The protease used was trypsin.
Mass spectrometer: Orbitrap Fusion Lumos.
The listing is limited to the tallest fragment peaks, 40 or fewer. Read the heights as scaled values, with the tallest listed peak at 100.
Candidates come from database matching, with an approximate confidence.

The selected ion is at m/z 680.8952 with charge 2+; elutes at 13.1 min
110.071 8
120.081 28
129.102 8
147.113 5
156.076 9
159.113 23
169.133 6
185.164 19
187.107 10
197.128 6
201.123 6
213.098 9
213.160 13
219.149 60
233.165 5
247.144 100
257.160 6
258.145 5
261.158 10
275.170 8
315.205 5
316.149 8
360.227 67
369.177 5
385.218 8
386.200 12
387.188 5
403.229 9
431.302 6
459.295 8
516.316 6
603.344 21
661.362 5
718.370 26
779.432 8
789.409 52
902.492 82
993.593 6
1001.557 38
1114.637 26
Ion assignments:
147.113	y1 +K
275.170	y2 +Q
403.229	y3 +Q
516.316	y4 +L
603.344	y5 +S
718.370	y6 +D
789.409	y7 +A
902.492	y8 +I
1001.557	y9 +V
1114.637	y10 +L
247.144	b2 +VF
360.227	b3 +L
459.295	b4 +V
129.102	y1-H2O
257.160	y2-H2O
258.145	y2-NH3
385.218	y3-H2O
386.200	y3-NH3
219.149	a2
431.302	a4
185.164	int LV-CO
201.123	int SL
213.160	int LV
233.165	int FL-CO
261.158	int FL
316.149	int DSL
387.188	int IADS
120.081	imm F
Best hit: VFLVIADSLQQK [99%]
Modified residues: none; Elemental formula: C63H105N15O18; Precursor error: -0.3 ppm; Bond coverage: 10 of 11; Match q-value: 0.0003; Measured neutral mass: 1359.776 Da; Stretches of unproven order: V1-F2